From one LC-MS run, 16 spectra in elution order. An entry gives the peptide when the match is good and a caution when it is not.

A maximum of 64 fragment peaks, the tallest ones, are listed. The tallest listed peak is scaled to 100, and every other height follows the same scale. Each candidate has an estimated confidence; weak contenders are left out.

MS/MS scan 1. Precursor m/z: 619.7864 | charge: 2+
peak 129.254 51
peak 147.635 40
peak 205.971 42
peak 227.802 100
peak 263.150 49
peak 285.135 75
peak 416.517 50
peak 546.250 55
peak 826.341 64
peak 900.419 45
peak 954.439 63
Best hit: FHKN(+0.98)SESSSSK
Estimated probability: 0.80
Ions assigned: 285.14 (b2), 546.25 (y10 2+), 826.34 (y8), 954.44 (y9)

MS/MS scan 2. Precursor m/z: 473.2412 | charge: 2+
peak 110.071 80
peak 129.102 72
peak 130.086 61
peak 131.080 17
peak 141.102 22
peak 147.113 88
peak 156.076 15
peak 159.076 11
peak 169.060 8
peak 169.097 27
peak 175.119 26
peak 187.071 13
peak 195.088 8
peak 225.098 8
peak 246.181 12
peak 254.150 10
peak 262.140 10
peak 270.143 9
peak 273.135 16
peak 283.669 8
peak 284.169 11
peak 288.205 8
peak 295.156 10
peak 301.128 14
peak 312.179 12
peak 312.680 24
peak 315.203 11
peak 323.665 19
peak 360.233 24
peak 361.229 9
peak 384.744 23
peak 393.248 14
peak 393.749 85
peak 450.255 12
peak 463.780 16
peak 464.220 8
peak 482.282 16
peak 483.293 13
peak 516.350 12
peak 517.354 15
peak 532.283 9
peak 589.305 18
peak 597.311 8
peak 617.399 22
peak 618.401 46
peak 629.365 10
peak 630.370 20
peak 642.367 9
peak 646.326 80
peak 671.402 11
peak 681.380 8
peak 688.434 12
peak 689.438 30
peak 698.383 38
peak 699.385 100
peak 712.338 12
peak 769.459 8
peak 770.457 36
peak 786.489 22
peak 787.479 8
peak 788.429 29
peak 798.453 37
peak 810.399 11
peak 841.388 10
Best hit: EGIGGGN(+0.98)GKR
Estimated probability: 0.85
Calculated mass: 944.4676 Da
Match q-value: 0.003
Protein's organism: Mus musculus
Order not shown by the fragments: E1-G2, G6-N7, G8-K9
Ions assigned: 159.08 (a2), 169.06 (b2-H2O), 175.12 (y1), 187.07 (b2), 295.16 (y6 2+), 323.67 (y7 2+), 360.23 (y3), 532.28 (y5), 589.31 (y6), 646.33 (y7)

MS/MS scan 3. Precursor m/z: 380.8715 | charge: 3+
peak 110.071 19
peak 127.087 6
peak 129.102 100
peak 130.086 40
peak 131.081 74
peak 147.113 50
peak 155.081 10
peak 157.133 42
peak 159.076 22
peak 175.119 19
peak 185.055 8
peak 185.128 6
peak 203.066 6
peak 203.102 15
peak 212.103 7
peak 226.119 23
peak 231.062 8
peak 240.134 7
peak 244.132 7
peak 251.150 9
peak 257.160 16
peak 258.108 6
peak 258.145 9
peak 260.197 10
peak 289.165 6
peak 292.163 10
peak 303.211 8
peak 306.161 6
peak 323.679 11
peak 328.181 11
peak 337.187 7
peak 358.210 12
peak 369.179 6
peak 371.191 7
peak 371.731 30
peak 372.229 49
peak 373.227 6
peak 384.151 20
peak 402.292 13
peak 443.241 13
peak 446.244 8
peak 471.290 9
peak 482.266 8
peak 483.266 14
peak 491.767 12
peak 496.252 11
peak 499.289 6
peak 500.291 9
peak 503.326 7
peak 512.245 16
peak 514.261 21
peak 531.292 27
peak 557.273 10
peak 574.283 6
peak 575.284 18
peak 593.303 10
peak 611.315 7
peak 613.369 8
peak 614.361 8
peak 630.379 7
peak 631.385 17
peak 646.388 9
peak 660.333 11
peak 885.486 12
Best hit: SAPGGGN(+0.98)KVPQK
Estimated probability: 0.70
Ions assigned: 129.10 (y1-H2O), 130.09 (y1-NH3), 131.08 (a2), 147.11 (y1), 159.08 (b2), 212.10 (int. PGG), 226.12 (int. APG), 257.16 (y2-H2O), 258.15 (y2-NH3), 328.18 (y10 3+), 372.23 (y3), 384.15 (int. PGGGN(+0.98)), 443.24 (y9 2+), 471.29 (y4), 483.27 (y10-NH3 2+), 491.77 (y10 2+), 512.25 (int. PGGGN(+0.98)K), 885.49 (y9)

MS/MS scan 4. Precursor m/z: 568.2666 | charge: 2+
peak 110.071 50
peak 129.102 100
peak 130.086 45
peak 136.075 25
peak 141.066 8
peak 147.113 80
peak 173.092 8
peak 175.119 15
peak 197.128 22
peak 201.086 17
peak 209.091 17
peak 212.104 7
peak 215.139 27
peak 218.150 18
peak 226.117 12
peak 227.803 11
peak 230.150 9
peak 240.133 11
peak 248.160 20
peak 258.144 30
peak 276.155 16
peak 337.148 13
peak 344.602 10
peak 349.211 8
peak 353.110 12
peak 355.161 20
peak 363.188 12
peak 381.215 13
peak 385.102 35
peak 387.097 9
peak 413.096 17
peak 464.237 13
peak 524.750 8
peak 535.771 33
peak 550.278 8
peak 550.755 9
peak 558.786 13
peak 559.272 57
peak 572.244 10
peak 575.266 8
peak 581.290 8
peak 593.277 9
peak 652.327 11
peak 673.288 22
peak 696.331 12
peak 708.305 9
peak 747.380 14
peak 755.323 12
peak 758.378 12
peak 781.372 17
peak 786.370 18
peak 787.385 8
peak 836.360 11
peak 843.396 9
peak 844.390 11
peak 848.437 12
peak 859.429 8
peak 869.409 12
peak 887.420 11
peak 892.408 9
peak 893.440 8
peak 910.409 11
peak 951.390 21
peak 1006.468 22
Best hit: N(-17.03)KEEAAEYAK
Estimated probability: 0.75
Ions assigned: 129.10 (y1-H2O), 130.09 (y1-NH3), 136.08 (imm Y), 147.11 (y1), 209.09 (b2-NH3), 218.15 (y2), 226.12 (b2), 337.15 (b3-H2O), 355.16 (b3), 381.22 (y3), 559.27 (parent-H2O 2+), 581.29 (y5), 652.33 (y6), 755.32 (b7), 781.37 (y7), 892.41 (y8-H2O), 910.41 (y8)

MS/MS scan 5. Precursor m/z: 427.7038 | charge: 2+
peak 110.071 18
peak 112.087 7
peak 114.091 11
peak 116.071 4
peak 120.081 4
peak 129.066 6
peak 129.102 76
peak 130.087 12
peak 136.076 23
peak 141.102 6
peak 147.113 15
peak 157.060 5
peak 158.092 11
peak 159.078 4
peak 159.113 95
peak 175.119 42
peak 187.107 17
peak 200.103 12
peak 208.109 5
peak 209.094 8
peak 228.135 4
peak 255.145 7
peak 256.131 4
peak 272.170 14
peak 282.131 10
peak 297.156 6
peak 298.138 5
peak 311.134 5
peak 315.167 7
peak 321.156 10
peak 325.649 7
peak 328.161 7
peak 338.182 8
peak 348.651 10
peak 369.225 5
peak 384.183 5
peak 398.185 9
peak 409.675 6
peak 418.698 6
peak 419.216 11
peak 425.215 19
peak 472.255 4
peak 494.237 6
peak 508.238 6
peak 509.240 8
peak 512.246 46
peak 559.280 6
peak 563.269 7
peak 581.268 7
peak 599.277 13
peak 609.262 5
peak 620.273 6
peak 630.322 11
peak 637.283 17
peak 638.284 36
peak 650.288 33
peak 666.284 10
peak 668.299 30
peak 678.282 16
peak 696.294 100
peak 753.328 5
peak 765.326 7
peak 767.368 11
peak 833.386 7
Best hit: SVS(-18.01)SSSYR
Estimated probability: 0.85
Next best: SVSS(-18.01)SSYR, probability 0.05
These differ only in where the modification sits.
Calculated mass: 853.3930 Da
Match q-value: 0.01
Protein's organism: Mus musculus
Order not shown by the fragments: none
Ions assigned for the first candidate: 112.09 (imm R-NH3), 129.07 (int. S(-18.01)S-CO), 136.08 (imm Y), 157.06 (int. S(-18.01)S), 158.09 (y1-NH3), 159.11 (a2), 175.12 (y1), 187.11 (b2), 228.14 (a3), 256.13 (b3), 321.16 (y2-NH3), 325.65 (y6-H2O 2+), 338.18 (y2), 384.18 (y7 2+), 418.70 (parent-H2O 2+), 425.22 (y3), 494.24 (y4-H2O), 512.25 (y4), 581.27 (y5-H2O), 599.28 (y5), 650.29 (y6-H2O), 668.30 (y6), 767.37 (y7)

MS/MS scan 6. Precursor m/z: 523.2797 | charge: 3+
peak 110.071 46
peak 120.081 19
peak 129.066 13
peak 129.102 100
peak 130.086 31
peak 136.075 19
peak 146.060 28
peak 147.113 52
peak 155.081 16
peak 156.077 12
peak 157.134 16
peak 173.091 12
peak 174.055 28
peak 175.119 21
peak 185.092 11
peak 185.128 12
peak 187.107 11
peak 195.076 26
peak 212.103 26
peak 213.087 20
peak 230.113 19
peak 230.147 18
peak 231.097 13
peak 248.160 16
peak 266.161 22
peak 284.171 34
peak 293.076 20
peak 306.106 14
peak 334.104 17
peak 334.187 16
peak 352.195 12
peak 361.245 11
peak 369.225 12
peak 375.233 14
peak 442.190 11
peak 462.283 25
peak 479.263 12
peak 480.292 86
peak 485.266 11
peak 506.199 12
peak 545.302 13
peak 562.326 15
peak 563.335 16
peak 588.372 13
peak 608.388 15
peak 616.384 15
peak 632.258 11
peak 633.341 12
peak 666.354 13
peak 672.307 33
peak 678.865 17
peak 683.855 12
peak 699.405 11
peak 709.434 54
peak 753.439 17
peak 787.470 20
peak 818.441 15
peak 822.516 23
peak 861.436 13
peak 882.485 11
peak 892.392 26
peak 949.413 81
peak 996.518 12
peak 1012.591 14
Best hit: NPDTQW(+3.99)ITKPVHK
Estimated probability: 0.90
Calculated mass: 1566.8154 Da
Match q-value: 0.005
Protein's organism: Mus musculus
Order not shown by the fragments: D3-Q5, P10-V11
Ions assigned: 110.07 (imm H), 129.10 (y1-H2O), 130.09 (y1-NH3), 147.11 (y1), 195.08 (b2-NH3), 212.10 (b2), 266.16 (y2-H2O), 284.17 (y2), 334.19 (int. PVH), 442.19 (int. PDTQ), 462.28 (y4-H2O), 480.29 (y4), 485.27 (y12 3+), 608.39 (y5), 678.87 (y11 2+), 709.43 (y6), 822.52 (y7), 1012.59 (y8)

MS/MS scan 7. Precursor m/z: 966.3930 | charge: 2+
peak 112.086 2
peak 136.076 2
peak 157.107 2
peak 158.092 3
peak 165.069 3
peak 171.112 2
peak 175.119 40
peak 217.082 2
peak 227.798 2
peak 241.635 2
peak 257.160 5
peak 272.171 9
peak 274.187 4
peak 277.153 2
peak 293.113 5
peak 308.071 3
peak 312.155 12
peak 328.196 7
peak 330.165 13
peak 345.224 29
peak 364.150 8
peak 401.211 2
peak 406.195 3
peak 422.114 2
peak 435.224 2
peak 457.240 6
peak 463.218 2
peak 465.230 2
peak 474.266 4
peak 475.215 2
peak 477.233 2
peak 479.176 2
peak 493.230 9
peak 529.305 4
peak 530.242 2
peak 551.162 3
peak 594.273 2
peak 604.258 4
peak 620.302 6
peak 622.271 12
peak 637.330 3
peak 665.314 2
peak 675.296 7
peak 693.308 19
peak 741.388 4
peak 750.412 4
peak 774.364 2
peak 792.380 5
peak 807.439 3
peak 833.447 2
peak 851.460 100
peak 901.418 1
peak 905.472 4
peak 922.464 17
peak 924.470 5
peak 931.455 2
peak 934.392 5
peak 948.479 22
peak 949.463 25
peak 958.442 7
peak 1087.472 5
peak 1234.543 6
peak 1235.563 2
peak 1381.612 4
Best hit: M(+15.99)C(+57.02)NEFFEGC(+57.02)PDKEPR
Estimated probability: 0.99
Calculated mass: 1930.7648 Da
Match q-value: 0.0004
Protein's organism: Mus musculus
Order not shown by the fragments: M1-C2, P10-D11
Ions assigned: 112.09 (imm R-NH3), 157.11 (y1-H2O), 158.09 (y1-NH3), 175.12 (y1), 272.17 (y2), 308.07 (b2), 401.21 (y3), 422.11 (b3), 529.31 (y4), 551.16 (b4), 741.39 (y6), 901.42 (y7), 958.44 (y8), 1087.47 (y9), 1234.54 (y10), 1381.61 (y11)

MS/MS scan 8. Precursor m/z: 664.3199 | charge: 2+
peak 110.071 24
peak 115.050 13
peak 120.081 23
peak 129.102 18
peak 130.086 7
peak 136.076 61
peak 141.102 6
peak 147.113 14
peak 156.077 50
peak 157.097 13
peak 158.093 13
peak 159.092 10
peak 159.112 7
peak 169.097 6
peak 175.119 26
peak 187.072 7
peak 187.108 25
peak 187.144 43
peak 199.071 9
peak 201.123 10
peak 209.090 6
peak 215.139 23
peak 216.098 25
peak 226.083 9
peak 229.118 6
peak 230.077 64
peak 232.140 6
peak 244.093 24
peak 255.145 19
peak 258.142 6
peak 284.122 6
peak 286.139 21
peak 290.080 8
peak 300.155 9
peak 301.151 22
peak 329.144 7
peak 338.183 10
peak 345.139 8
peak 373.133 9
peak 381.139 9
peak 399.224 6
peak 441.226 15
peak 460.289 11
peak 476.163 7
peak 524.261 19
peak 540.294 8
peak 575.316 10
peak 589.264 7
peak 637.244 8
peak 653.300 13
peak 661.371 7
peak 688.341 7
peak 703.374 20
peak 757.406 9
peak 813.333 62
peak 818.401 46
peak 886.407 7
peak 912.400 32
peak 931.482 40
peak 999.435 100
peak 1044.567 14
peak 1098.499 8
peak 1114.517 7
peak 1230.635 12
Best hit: NEESQSIVWVH
Estimated probability: 0.80
Ions assigned: 110.07 (imm H), 156.08 (y1), 159.09 (imm W), 216.10 (a2), 226.08 (b2-H2O), 244.09 (b2), 255.15 (y2), 345.14 (a3), 373.13 (b3), 441.23 (y3), 540.29 (y4)

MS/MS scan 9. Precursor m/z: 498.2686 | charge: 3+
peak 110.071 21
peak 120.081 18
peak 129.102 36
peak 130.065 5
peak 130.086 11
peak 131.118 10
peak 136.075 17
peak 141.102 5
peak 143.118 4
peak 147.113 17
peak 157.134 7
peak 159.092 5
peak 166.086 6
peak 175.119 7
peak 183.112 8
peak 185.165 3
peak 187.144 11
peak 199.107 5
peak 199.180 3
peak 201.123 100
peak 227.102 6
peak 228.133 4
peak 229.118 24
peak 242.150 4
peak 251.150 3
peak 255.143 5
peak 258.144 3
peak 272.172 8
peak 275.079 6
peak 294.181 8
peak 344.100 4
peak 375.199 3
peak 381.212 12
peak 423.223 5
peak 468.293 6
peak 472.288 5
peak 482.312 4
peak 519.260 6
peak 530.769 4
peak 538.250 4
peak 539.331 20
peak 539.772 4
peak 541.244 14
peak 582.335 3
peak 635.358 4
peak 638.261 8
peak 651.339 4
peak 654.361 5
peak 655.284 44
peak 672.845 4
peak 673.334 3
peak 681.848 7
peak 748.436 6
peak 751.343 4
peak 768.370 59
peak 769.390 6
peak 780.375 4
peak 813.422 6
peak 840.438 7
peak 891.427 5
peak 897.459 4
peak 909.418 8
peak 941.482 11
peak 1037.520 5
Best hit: LQTLKEELDFQ(+0.98)K
Estimated probability: 0.90
Calculated mass: 1491.7821 Da
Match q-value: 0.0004
Protein's organism: Mus musculus
Order not shown by the fragments: L1-Q2, T3-L4, F10-Q11
Ions assigned: 120.08 (imm F), 129.10 (y1-H2O), 130.09 (y1-NH3), 147.11 (y1), 242.15 (b2), 258.14 (y2-H2O), 423.22 (y3), 519.26 (y8 2+), 538.25 (y4), 651.34 (y5), 681.85 (y11-NH3 2+), 780.38 (y6), 909.42 (y7), 1037.52 (y8)

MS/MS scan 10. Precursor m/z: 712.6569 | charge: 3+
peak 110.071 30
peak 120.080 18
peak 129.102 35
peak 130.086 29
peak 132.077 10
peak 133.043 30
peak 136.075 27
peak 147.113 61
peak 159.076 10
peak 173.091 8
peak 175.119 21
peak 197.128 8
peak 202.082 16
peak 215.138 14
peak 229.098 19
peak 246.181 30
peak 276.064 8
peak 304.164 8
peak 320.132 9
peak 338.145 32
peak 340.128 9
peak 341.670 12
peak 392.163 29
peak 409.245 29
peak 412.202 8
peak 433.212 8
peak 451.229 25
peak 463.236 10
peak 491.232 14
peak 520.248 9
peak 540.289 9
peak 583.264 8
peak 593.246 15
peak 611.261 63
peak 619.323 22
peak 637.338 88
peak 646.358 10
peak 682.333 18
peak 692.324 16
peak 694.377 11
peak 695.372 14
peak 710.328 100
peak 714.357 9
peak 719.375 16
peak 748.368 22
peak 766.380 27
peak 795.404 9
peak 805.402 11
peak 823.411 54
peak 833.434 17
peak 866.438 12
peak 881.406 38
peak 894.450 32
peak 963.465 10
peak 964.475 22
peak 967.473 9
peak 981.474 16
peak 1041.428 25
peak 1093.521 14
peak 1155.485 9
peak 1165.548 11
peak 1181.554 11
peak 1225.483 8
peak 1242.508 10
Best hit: Q(+0.98)AHLC(+57.02)VLASNC(+57.02)DEPMYVK
Estimated probability: 0.99
Calculated mass: 2134.9486 Da
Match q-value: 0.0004
Protein's organism: Mus musculus
Order not shown by the fragments: Q1-H3
Ions assigned: 110.07 (imm H), 129.10 (y1-H2O), 130.09 (y1-NH3), 133.04 (imm C(cam)), 136.08 (imm Y), 147.11 (y1), 159.08 (int. AS), 173.09 (a2), 202.08 (int. SN), 246.18 (y2), 276.06 (int. C(+57.02)D), 320.13 (b3-H2O), 338.15 (b3), 392.16 (int. PMY), 409.25 (y3), 451.23 (b4), 491.23 (int. PMYV), 540.29 (y4), 583.26 (a5), 593.25 (b5-H2O), 611.26 (b5), 637.34 (y5), 682.33 (a6), 692.32 (b6-H2O), 710.33 (b6), 748.37 (y6-H2O), 766.38 (y6), 805.40 (b7-H2O), 823.41 (b7), 881.41 (y7), 894.45 (b8), 963.47 (b9-H2O), 981.47 (b9), 1041.43 (y8), 1155.49 (y9), 1225.48 (y10-NH3), 1242.51 (y10)

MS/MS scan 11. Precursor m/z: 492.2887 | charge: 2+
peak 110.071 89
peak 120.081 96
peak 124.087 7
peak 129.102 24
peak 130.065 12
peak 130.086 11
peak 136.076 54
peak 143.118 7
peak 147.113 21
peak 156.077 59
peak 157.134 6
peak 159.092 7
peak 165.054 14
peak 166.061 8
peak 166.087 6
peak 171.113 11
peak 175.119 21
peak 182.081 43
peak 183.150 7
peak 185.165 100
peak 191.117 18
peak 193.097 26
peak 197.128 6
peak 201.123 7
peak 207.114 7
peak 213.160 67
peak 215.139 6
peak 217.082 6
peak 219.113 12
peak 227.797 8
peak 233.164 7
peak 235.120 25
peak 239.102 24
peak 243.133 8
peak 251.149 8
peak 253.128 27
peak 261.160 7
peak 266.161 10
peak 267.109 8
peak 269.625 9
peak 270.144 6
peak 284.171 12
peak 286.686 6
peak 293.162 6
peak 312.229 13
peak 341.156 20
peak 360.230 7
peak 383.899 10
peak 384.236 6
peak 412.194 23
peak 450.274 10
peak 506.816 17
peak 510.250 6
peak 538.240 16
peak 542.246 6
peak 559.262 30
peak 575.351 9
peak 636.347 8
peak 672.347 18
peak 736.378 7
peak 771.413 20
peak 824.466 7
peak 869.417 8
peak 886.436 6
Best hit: VIVLFAGQH
Estimated probability: 0.99
Calculated mass: 982.5600 Da
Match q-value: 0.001
Protein's organism: Mus musculus
Order not shown by the fragments: V1-I2, G7-Q8
Ions assigned: 110.07 (imm H), 120.08 (imm F), 156.08 (y1), 185.17 (a2), 191.12 (int. FA-CO), 213.16 (b2), 219.11 (int. FA), 233.16 (int. LF-CO), 261.16 (int. LF), 267.11 (y2-NH3), 312.23 (b3), 341.16 (y3), 360.23 (int. VLF), 412.19 (y4), 559.26 (y5), 672.35 (y6), 771.41 (y7)

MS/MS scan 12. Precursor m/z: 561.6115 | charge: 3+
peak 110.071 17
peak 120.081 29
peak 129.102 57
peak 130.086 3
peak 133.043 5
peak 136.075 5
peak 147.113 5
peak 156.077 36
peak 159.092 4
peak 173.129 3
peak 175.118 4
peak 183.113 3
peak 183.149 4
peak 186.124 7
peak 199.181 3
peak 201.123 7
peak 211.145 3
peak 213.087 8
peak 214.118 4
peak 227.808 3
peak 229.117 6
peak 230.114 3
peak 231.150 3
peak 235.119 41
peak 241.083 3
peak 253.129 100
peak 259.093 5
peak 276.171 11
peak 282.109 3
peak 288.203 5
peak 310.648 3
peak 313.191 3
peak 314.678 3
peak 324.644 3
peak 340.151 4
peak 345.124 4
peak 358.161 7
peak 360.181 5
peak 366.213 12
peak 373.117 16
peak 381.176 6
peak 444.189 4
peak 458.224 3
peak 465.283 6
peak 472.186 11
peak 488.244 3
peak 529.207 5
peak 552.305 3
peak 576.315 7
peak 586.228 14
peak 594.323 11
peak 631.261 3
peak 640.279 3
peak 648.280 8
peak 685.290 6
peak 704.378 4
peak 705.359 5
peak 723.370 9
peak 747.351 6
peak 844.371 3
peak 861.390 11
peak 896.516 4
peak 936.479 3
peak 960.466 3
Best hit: FKPDC(+57.02)VNVEEVLPH
Estimated probability: 0.99
Calculated mass: 1681.8134 Da
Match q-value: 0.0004
Protein's organism: Mus musculus
Order not shown by the fragments: F1-K2, P3-D4
Ions assigned: 110.07 (imm H), 120.08 (imm F), 133.04 (imm C(cam)), 156.08 (y1), 183.15 (int. LP-CO), 186.12 (int. VN-CO), 201.12 (int. VE-CO), 211.15 (int. LP), 213.09 (int. PD), 214.12 (int. VN), 229.12 (int. VE), 235.12 (y2-H2O), 241.08 (int. EE-H2O), 253.13 (y2), 259.09 (int. EE), 276.17 (b2), 324.64 (b5 2+), 340.15 (int. VEE-H2O), 358.16 (int. VEE), 366.21 (y3), 373.12 (int. PDC(+57.02)), 465.28 (y4), 472.19 (int. PDC(+57.02)V), 488.24 (b4), 576.32 (y5-H2O), 586.23 (int. PDC(+57.02)VN), 594.32 (y5), 631.26 (b5-NH3), 648.28 (b5), 705.36 (y6-H2O), 723.37 (y6), 747.35 (b6), 844.37 (b7-NH3), 861.39 (b7), 936.48 (y8), 960.47 (b8)

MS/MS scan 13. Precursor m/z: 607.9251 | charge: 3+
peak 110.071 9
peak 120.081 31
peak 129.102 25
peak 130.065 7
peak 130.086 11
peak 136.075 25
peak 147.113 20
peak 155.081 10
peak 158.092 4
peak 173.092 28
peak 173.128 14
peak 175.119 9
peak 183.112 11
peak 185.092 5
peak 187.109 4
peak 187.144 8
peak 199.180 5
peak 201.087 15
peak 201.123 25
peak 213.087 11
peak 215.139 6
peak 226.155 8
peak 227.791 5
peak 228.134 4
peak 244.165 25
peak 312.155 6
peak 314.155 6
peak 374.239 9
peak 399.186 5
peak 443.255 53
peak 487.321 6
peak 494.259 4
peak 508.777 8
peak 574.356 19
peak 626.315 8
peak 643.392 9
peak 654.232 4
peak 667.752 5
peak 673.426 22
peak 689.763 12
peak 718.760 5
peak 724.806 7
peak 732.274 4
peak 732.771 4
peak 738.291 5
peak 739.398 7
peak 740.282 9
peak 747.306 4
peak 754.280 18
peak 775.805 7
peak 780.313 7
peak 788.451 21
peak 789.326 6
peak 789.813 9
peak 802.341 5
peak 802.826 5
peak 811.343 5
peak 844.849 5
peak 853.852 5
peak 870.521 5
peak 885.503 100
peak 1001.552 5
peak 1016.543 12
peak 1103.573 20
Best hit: AEEYEFLTPMEEAPK with a potassium ion in place of a proton (+37.956 Da); the site is not settled
Estimated probability: 0.40
Ions assigned: 120.08 (imm F), 129.10 (y1-H2O), 130.09 (y1-NH3), 136.08 (imm Y), 147.11 (y1), 173.09 (a2), 201.09 (b2), 226.16 (y2-H2O), 244.17 (y2), 802.34 (y13-H2O 2+), 802.83 (y13-NH3 2+), 811.34 (y13 2+)

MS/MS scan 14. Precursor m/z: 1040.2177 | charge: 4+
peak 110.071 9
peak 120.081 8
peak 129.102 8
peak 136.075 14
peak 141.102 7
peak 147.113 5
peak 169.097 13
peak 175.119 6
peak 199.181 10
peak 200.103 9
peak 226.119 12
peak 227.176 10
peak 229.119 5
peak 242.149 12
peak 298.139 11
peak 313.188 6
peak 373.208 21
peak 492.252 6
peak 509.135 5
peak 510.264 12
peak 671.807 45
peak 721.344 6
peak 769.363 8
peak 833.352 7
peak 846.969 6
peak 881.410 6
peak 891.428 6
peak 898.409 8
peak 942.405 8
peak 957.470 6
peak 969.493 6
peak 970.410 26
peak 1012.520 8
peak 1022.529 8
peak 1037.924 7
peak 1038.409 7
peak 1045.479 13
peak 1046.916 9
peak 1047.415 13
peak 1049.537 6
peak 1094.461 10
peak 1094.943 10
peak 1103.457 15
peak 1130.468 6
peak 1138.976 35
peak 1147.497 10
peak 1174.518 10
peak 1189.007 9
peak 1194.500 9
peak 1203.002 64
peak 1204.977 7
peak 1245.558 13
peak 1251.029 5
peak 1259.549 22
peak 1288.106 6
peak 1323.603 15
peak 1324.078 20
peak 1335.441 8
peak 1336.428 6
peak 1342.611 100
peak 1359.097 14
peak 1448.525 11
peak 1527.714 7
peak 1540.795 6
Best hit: C(+39.99)SDYDSDGSHDLIGTFHTTLAQLQAVPAEFEC(+57.02)VHPEK
Estimated probability: 0.70
Ions assigned: 110.07 (imm H), 120.08 (imm F), 129.10 (y1-H2O), 136.08 (imm Y), 141.10 (int. PA-CO), 147.11 (y1), 169.10 (int. PA), 199.18 (int. LI-CO), 200.10 (int. AQ), 227.18 (int. LI), 229.12 (int. DL), 242.15 (int. QL), 298.14 (int. PAE), 313.19 (int. LAQ), 373.21 (y3), 492.25 (y4-H2O), 509.14 (b4), 510.26 (y4), 671.81 (y11 2+), 721.34 (y12 2+), 769.36 (y6), 898.41 (y7), 1045.48 (y8), 1046.92 (b19 2+), 1047.42 (b19 2+ M+1), 1094.46 (b20-H2O 2+), 1103.46 (b20 2+), 1138.98 (b21 2+), 1174.52 (y9), 1194.50 (b22-NH3 2+), 1203.00 (b22 2+), 1245.56 (y10), 1251.03 (b23-NH3 2+), 1259.55 (b23 2+), 1335.44 (b12), 1342.61 (y11), 1359.10 (b25 2+), 1448.53 (b13)

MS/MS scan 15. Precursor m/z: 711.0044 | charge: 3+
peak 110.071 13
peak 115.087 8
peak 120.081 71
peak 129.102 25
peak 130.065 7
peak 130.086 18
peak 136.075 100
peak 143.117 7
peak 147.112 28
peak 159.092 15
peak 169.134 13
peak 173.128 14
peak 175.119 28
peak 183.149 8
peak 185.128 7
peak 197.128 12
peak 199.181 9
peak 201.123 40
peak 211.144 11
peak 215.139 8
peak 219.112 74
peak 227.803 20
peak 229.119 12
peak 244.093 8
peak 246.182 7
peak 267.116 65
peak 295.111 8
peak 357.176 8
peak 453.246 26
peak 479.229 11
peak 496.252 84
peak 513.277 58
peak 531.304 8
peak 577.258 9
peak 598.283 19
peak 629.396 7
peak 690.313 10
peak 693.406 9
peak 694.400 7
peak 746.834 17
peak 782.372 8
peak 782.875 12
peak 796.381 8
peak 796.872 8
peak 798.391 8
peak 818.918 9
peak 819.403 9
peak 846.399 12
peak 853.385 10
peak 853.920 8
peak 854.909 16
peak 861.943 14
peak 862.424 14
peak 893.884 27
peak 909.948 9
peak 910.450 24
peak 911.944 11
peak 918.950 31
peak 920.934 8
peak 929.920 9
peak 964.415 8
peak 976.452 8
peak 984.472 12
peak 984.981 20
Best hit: YMNSGPVVAMVWEGLNVVK, carrying a calcium ion in place of two protons (+37.947 Da) at an undetermined site
Estimated probability: 0.40
Ions assigned: 129.10 (y1-H2O), 130.09 (y1-NH3), 136.08 (imm Y), 147.11 (y1), 159.09 (imm W), 173.13 (y3 2+), 246.18 (y2), 267.12 (a2), 295.11 (b2), 598.28 (y10-NH3 2+), 629.40 (y6), 796.38 (y7), 909.95 (y17-H2O 2+), 918.95 (y17 2+), 984.47 (y18 2+), 984.98 (y18 2+ M+1)

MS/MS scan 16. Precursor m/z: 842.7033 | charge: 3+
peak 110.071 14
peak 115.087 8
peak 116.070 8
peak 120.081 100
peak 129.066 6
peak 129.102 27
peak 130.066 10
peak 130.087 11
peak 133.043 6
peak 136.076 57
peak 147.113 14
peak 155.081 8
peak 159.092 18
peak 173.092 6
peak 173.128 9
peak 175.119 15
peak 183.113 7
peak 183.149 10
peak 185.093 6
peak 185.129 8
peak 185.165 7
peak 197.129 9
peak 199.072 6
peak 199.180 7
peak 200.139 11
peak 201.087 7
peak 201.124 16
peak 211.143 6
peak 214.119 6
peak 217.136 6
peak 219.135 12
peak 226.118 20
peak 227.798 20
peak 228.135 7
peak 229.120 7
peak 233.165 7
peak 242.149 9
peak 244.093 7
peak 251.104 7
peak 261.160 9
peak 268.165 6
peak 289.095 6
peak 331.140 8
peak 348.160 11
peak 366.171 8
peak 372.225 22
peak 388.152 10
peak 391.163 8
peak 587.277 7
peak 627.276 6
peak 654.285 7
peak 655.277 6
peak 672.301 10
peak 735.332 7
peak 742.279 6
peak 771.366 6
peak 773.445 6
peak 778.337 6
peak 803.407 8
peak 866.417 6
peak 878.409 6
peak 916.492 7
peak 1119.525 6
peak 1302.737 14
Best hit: DSGQQGVVNFSYDDFIQC(+57.02)VM(+15.99)TV picked at isotope +1
Estimated probability: 0.90
Calculated mass: 2524.0886 Da
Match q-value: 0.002
Protein's organism: Mus musculus
Order not shown by the fragments: D1-Q4, Q5-V7, N9-S11, Y12-F15, I16-V19, T21-V22
Ions assigned: 120.08 (imm F), 133.04 (imm C(cam)), 136.08 (imm Y), 201.12 (y2-H2O), 219.14 (y2), 348.16 (y3-H2O), 366.17 (y3), 388.15 (b4), 654.29 (b7-H2O), 655.28 (b7-NH3), 672.30 (b7), 735.33 (y6-H2O), 771.37 (b8), 866.42 (y7), 1119.53 (b11)

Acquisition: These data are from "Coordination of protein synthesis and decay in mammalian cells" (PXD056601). Sampled organism(s): Mus musculus. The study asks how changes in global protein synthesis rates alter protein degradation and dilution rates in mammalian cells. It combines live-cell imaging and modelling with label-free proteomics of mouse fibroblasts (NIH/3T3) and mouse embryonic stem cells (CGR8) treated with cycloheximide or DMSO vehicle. Digestion enzyme: trypsin. The spectra come from Orbitrap Exploris 480, and fragmentation was by HCD.